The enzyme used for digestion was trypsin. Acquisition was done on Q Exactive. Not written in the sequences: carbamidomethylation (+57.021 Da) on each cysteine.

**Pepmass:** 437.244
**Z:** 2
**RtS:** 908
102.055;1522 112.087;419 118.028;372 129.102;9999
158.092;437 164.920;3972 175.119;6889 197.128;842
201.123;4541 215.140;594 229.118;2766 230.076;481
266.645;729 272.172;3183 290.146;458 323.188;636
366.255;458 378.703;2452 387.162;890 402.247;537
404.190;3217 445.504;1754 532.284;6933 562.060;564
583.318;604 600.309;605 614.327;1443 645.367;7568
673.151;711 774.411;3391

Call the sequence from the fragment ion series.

The 2+ precursor at m/z 437.244 corresponds to a neutral mass of 872.473 Da.

y series | from C-terminus | start H2O + H+ (19.018):
y1 175.119: +156.101 = R
y2 290.146: +115.027 = D
y3 404.190: +114.044 = N
y4 532.284: +128.094 = K
y5 645.367: +113.083 = L/I
y6 774.411: +129.044 = E
From the final y ion to the whole peptide (MH+): 99.07 = V

Matched peptide: VEIKNDR. Calculated mass: 872.472 Da. The mass differences alone cannot distinguish L from I.

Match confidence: near certain
Fragment matches: 175.12 = y1, 290.15 = y2, 404.19 = y3, 532.28 = y4, 266.65 = y4(2+), 645.37 = y5, 323.19 = y5(2+), 774.41 = y6, 229.12 = b2, 158.09 = y1-NH3, 387.16 = y3-NH3, 378.70 = y6-H2O(2+), 201.12 = a2, 230.08 = int. ND, 102.06 = imm(E), 112.09 = imm(R-NH3)